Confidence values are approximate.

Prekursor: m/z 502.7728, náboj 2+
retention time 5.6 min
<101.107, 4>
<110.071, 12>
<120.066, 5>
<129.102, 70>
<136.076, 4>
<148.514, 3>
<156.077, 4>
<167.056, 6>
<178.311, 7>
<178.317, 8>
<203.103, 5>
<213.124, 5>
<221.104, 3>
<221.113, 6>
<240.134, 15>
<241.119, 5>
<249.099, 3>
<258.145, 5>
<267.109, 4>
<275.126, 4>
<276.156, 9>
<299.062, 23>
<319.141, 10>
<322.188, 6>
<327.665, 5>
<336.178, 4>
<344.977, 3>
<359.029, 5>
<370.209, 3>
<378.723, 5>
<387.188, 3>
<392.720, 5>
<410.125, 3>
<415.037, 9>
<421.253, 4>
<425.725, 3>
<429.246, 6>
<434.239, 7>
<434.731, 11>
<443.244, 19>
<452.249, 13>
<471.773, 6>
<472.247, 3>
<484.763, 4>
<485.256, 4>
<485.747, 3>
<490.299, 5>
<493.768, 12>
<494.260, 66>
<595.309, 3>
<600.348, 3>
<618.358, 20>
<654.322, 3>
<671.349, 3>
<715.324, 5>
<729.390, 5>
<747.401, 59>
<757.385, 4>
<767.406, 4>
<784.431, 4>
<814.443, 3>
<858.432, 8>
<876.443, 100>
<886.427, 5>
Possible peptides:
* KEEQRITT, confident
Mods: none; Precursor error: +1.2 ppm; Intensity explained: 59%; Bonds covered: 7 of 7; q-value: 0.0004; Source protein: Phosphatidylcholine-sterol acyltransferase (LCAT, P04180); Organism: Homo sapiens; Precursor neutral mass: 1003.531 Da
Interpreted peaks:
876.443: y7
494.260: prec-NH3++
747.401: y6
618.358: y5
443.244: b7++
240.134: b2-H2O
493.768: prec-H2O++
434.731: b7-NH3++
858.432: y7-H2O
434.239: b7-H2O++
221.113: y2
258.145: b2
392.720: b6++
327.665: b5-NH3++
241.119: b2-NH3
490.299: y4
120.066: y1
729.390: y6-H2O
203.103: y2-H2O
767.406: b6-NH3
336.178: b5++
784.431: b6
101.107: a1
671.349: b5
654.322: b5-NH3
387.188: b3
600.348: y5-H2O

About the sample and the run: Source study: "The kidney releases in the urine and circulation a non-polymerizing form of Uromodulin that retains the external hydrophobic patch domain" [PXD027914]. In terms of species, the sample is from Homo sapiens. Experimental condition: method: Orbitrap Fusion Lumos, chymotrypsin digest, EThcD. Protein cleavage by chymotrypsin. For these spectra the fragmentation method was HCD.